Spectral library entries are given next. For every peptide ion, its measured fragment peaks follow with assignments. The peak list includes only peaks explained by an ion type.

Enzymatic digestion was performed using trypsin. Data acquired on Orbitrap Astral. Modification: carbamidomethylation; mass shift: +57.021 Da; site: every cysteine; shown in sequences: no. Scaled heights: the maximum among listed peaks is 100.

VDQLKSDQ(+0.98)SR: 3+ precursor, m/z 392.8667
[187.107]=26 "a(2)";
[215.102]=26 "b(2)";
[242.185]=18 "int LK";
[244.092]=57 "int DQ";
[262.150]=40 "y(2)";
[417.718]=32 "y(7)++";
[472.742]=30 "y(8)-H2O++";
[473.234]=81 "y(8)-NH3++";
[539.261]=100 "y(9)++";
[593.252]=87 "y(5)";
[721.346]=25 "y(6)";
[834.430]=23 "y(7)"
Reliability: 95%